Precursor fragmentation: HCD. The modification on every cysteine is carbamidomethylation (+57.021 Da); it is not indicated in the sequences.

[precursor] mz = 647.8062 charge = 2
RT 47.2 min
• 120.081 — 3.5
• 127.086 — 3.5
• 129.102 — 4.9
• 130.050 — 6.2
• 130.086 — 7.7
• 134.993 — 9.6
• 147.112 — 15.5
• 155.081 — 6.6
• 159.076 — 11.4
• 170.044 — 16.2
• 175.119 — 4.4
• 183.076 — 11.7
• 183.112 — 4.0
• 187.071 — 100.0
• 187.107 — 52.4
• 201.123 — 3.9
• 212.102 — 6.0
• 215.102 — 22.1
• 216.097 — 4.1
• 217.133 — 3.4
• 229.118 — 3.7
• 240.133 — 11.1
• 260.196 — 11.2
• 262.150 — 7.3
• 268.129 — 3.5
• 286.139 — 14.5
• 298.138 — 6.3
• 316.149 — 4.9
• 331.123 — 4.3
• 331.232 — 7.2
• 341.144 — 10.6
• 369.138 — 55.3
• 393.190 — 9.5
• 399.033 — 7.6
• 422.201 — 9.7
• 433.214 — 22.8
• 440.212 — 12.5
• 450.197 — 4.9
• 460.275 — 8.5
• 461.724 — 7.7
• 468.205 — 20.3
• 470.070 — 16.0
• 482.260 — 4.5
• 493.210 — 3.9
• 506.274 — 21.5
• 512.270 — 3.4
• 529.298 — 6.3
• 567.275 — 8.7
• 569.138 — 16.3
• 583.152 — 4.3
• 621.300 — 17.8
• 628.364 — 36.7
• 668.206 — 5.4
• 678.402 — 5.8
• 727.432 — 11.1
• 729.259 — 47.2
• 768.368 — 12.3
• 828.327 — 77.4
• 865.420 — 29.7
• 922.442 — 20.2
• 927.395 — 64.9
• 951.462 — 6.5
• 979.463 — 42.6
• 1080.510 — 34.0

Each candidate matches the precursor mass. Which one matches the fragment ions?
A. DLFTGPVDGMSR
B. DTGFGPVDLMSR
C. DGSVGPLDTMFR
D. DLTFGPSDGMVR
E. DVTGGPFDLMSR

The answer is E.

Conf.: 0.99
Marked peaks: y1 175.12; y2 262.15; y3 393.19; y4 506.27; y5 621.30; y6 768.37; y7 865.42; y7++ 433.21; y8 922.44; y8++ 461.72; y9 979.46; y10 1080.51; b2 215.10; b3 316.15; b3-H2O 298.14; a2 187.11; internal GGP 212.10; internal TGG 216.10; immonium F 120.08